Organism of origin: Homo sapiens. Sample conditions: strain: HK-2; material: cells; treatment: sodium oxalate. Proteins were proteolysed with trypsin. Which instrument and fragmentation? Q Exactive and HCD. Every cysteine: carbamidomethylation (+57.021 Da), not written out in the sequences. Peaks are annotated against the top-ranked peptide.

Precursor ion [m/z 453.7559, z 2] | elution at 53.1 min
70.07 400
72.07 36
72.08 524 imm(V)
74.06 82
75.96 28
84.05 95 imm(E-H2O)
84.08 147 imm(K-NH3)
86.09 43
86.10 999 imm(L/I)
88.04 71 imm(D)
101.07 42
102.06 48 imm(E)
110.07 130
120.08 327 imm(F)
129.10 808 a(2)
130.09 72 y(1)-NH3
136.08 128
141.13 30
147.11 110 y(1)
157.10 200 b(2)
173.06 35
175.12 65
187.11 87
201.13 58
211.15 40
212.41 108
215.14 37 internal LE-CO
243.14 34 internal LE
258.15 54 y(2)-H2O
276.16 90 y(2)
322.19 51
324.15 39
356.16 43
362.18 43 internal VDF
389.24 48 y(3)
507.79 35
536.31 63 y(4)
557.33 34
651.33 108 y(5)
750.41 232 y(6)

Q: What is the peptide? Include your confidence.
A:
1) GVVDFLEK, probability 99%

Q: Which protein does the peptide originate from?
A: Transmembrane protein 245 (TMEM245, Q9H330), residues 395 to 402.

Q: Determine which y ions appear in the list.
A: y1, y2, y3, y4, y5 and y6.

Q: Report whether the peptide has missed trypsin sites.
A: None present.

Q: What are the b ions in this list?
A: b2.